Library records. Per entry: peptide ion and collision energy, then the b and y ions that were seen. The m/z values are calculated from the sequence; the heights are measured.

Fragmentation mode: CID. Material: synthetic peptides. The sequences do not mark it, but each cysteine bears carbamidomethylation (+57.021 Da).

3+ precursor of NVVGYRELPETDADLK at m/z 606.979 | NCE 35
188.116[1] = y3^2+,214.119[48] = b2,260.197[11] = y2,281.148[1] = y5^2+,313.187[38] = b3,331.671[1] = y6^2+,345.190[2] = b6^2+,370.208[4] = b4,
375.224[1] = y3,396.193[1] = y7^2+,409.711[6] = b7^2+,444.719[103] = y8^2+,446.261[15] = y4,466.253[70] = b8^2+,501.261[5] = y9^2+,514.780[8] = b9^2+,
533.272[3] = b5,561.288[5] = y5,565.782[3] = y10^2+,579.301[12] = b10^2+,643.833[3] = y11^2+,662.336[12] = y6,689.373[2] = b6,722.857[1] = b13^2+,
725.365[32] = y12^2+,753.875[290] = y13^2+,780.370[17] = b14^2+,791.378[6] = y7,803.410[999] = y14^2+,818.416[13] = b7,836.912[2] = b15^2+,852.944[2] = y15^2+,
888.431[96] = y8,931.500[48] = b8,1001.515[1] = y9,1130.558[1] = y10,1157.595[1] = b10

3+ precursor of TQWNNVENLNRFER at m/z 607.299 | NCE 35
175.119[1] = y1,226.119[1] = y3^2+,230.114[62] = b2,304.162[1] = y2,304.169[1] = y4^2+,361.191[3] = y5^2+,416.193[8] = b3,451.230[1] = y3,
474.754[13] = y7^2+,530.236[5] = b4,539.275[20] = y8^2+,588.810[15] = y9^2+,644.279[1] = b5,645.831[23] = y10^2+,685.334[2] = b11^2+,702.853[105] = y11^2+,
721.374[1] = y5,743.347[3] = b6,795.892[999] = y12^2+,823.390[4] = b13^2+,834.458[1] = y6,859.922[7] = y13^2+,872.390[1] = b7,948.501[1] = y7,
986.433[1] = b8,1099.517[1] = b9

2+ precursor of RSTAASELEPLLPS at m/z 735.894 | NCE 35
244.140[1] = b2,316.187[32] = y3,345.188[1] = b3,352.172[1] = b7^2+,408.714[1] = b8^2+,416.225[4] = b4,429.271[2] = y4,473.235[3] = b9^2+,
487.262[10] = b5,521.762[40] = b10^2+,526.324[199] = y5,574.294[11] = b6,578.304[210] = b11^2+,634.846[999] = b12^2+,655.366[32] = y6,683.372[83] = b13^2+,
703.337[19] = b7,768.450[7] = y7,816.421[47] = b8,897.493[10] = y8,945.464[355] = b9,984.525[4] = y9,1042.516[3] = b10,1055.562[4] = y10,
1126.599[2] = y11,1155.600[95] = b11,1227.647[2] = y12,1268.684[818] = b12,1314.679[1] = y13

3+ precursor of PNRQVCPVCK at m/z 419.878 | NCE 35
147.113[36] = y1,154.075[16] = y2^2+,184.606[9] = b3^2+,212.103[40] = b2,248.635[45] = b4^2+,252.136[70] = y4^2+,298.169[144] = b5^2+,307.143[255] = y2,
332.151[153] = y5^2+,368.204[93] = b3,378.185[374] = b6^2+,406.212[82] = y3,426.711[10] = b7^2+,476.245[84] = b8^2+,496.263[61] = b4,503.265[999] = y4,
523.765[130] = y8^2+,556.260[79] = b9^2+,580.787[739] = y9^2+,595.331[90] = b5,663.295[123] = y5,755.362[29] = b6,762.364[14] = y6,852.414[7] = b7,
890.422[1] = y7,951.483[4] = b8

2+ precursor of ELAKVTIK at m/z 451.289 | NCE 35
147.113[10] = y1,243.134[7] = b2,260.197[2] = y2,294.708[2] = y5^2+,314.171[1] = b3,321.695[1] = b6^2+,330.226[6] = y6^2+,361.245[12] = y3,
386.768[19] = y7^2+,442.266[999] = b4,460.313[16] = y4,541.334[2] = b5,588.408[12] = y5,642.382[4] = b6,659.445[42] = y6,755.466[14] = b7,
772.529[2] = y7

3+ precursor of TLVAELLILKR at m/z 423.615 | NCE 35
152.111[4] = y2^2+,175.119[15] = y1,208.653[2] = y3^2+,215.139[999] = b2,265.195[48] = y4^2+,303.214[16] = y2,314.207[168] = b3,321.737[16] = y5^2+,
378.279[64] = y6^2+,385.245[32] = b4,416.298[21] = y3,442.800[98] = y7^2+,478.319[814] = y8^2+,514.287[16] = b5,527.853[69] = y9^2+,584.395[205] = y10^2+,
627.371[8] = b6,642.466[12] = y5,740.455[9] = b7,755.550[7] = y6,853.539[1] = b8,884.593[3] = y7,955.630[1] = y8,966.623[1] = b9

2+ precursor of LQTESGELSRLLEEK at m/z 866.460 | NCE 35
242.150[6] = b2,276.155[137] = y2,343.198[48] = b3,405.198[101] = y3,472.240[28] = b4,494.295[13] = y8^2+,518.282[113] = y4,551.280[35] = b10^2+,
559.272[23] = b5,587.327[20] = y10^2+,607.822[19] = b11^2+,616.294[17] = b6,631.366[323] = y5,664.364[35] = b12^2+,695.365[117] = y12^2+,745.336[28] = b7,
745.888[999] = y13^2+,787.467[158] = y6,793.407[59] = b14^2+,809.918[171] = y14^2+,874.499[231] = y7,945.452[25] = b9,987.583[374] = y8,1101.553[238] = b10,
1116.626[120] = y9,1173.647[363] = y10,1214.638[218] = b11,1260.679[540] = y11,1327.722[539] = b12,1389.722[177] = y12,1456.764[839] = b13,1490.770[500] = y13,
1585.807[254] = b14,1618.828[3] = y14

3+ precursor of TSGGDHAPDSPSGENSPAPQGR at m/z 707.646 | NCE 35
229.130[18] = y4^2+,232.140[27] = y2,313.174[110] = y6^2+,313.630[110] = b7^2+,356.690[22] = y7^2+,360.199[11] = y3,362.156[4] = b8^2+,413.712[10] = y8^2+,
418.157[8] = b5,419.670[3] = b9^2+,457.252[397] = y4,463.186[11] = b10^2+,478.233[6] = y9^2+,506.744[26] = y10^2+,511.712[12] = b11^2+,528.289[53] = y5,
555.216[79] = b6,555.228[79] = b12^2+,583.739[35] = b13^2+,598.786[183] = y12^2+,625.342[999] = y6,626.253[450] = b7,642.302[85] = y13^2+,648.260[277] = b14^2+,
699.816[7] = y14^2+,705.282[4] = b15^2+,712.374[37] = y7,723.306[24] = b8,748.798[975] = b16^2+,783.861[9] = y16^2+,797.324[26] = b17^2+,826.417[141] = y8,
832.843[275] = b18^2+,838.333[109] = b9,852.390[10] = y17^2+,881.369[12] = b19^2+,925.365[143] = b10,938.414[19] = y19^2+,945.398[102] = b20^2+,955.459[19] = y9,
966.925[54] = y20^2+,973.909[21] = b21^2+,1010.441[4] = y21^2+,1012.481[26] = y10,1022.417[6] = b11,1099.513[12] = y11,1109.449[47] = b12,1166.471[16] = b13,
1196.565[5] = y12,1283.597[1] = y13,1295.513[49] = b14,1409.556[23] = b15,1496.588[41] = b16,1664.678[5] = b18

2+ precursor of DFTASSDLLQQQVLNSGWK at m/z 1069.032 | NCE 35
333.192[44] = y2,364.150[19] = b3,390.214[138] = y3,435.187[32] = b4,477.246[402] = y4,522.219[53] = b5,530.283[19] = y9^2+,591.289[719] = y5,
594.312[7] = y10^2+,609.251[39] = b6,704.373[999] = y6,707.396[23] = y12^2+,724.278[82] = b7,764.910[8] = y13^2+,803.441[566] = y7,837.362[283] = b8,
851.942[105] = y15^2+,887.460[109] = y16^2+,931.500[599] = y8,950.447[498] = b9,1011.518[18] = y18^2+,1059.558[492] = y9,1078.505[97] = b10,1187.617[985] = y10,
1206.564[306] = b11,1300.701[596] = y11,1334.622[284] = b12,1413.785[204] = y12,1433.691[571] = b13,1528.812[277] = y13,1546.775[489] = b14,1615.844[162] = y14,
1660.818[230] = b15,1702.876[108] = y15,1747.850[141] = b16,1773.913[26] = y16,1804.871[36] = b17,1874.961[3] = y17,1990.950[63] = b18

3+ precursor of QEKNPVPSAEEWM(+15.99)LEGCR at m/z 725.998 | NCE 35
258.108[15] = b2,261.110[11] = y4^2+,299.153[23] = b5^2+,317.652[16] = y5^2+,335.150[111] = y2,348.687[55] = b6^2+,386.203[34] = b3,391.170[15] = y6^2+,
392.171[379] = y3,397.214[12] = b7^2+,476.248[90] = b9^2+,484.210[151] = y7^2+,500.246[33] = b4,521.214[246] = y4,540.770[67] = b10^2+,597.299[64] = b5,
613.252[122] = y9^2+,634.298[336] = y5,692.287[136] = y11^2+,696.367[465] = b6,698.331[385] = b12^2+,740.813[999] = y12^2+,771.848[153] = b13^2+,781.333[214] = y6,
790.348[38] = y13^2+,793.420[31] = b7,828.390[190] = b14^2+,838.874[63] = y14^2+,880.452[92] = b8,892.912[357] = b15^2+,921.422[77] = b16^2+,951.489[36] = b9,
959.943[26] = y16^2+,967.412[279] = y7,1001.438[39] = b17^2+,1080.532[17] = b10,1096.455[84] = y8,1209.575[77] = b11,1225.498[94] = y9,1296.535[30] = y10,
1383.567[15] = y11,1395.654[4] = b12,1480.620[116] = y12